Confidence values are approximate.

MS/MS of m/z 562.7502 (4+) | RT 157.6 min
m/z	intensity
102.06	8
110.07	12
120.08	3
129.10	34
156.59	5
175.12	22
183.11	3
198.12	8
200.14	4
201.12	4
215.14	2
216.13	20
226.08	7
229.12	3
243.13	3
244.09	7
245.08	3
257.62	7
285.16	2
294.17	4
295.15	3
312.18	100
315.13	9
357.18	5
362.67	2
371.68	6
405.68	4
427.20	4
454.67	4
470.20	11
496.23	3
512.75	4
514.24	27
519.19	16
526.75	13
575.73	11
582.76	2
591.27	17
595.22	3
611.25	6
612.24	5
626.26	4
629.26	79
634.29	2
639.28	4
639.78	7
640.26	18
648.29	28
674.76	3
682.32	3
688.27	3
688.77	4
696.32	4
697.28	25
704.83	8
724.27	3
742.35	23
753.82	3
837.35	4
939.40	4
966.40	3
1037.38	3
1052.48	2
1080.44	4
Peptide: SKS[Phospho]LC[Carbamidomethyl]HDEIENLLDSDHR
Reliability: 65%
Lower-ranked matches: S[Phospho]KSLC[Carbamidomethyl]HDEIENLLDSDHR [30%]
Organism: Homo sapiens
Annotated peaks, assuming the first: {"y1": 175.12, "y2": 312.18, "y2^2+": 156.59, "y3": 427.20, "y4": 514.24, "y4^2+": 257.62, "y5": 629.26, "y5^2+": 315.13, "y6": 742.35, "y6^2+": 371.68, "b2": 216.13, "b7^2+": 454.67, "b8": 1037.38, "b8^2+": 519.19, "b9^2+": 575.73, "b10^2+": 640.26, "b11^2+": 697.28, "b12^2+": 753.82, "y2-NH3": 295.15, "y4-H2O": 496.23, "y5-H2O": 611.25, "y5-NH3": 612.24, "y6-H2O^2+": 362.67, "b2-H2O": 198.12, "b3-H3PO4": 285.16, "b7-H3PO4^2+": 405.68, "b8-H3PO4": 939.40, "b8-H3PO4^2+": 470.20, "b9-H3PO4": 1052.48, "b9-H3PO4^2+": 526.75, "b10-H3PO4^2+": 591.27, "b11-H3PO4^2+": 648.29, "b11-H2O^2+": 688.27, "b11-NH3^2+": 688.77, "b12-H3PO4^2+": 704.83, "internal LD-CO": 201.12, "internal EI-CO": 215.14, "internal EN-H2O": 226.08, "internal LD": 229.12, "internal EI": 243.13, "internal EN": 244.09, "internal DE": 245.08, "internal IEN": 357.18, "Imm-E": 102.06, "Imm-H": 110.07}

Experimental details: The sample was taken from Homo sapiens. The sample: health: multiple myeloma; strain: MM.1S; extract: phosphopeptide enrichment (Fe3+-IMAC). Proteins were proteolysed with trypsin. Run on Q Exactive Plus, fragmented with HCD.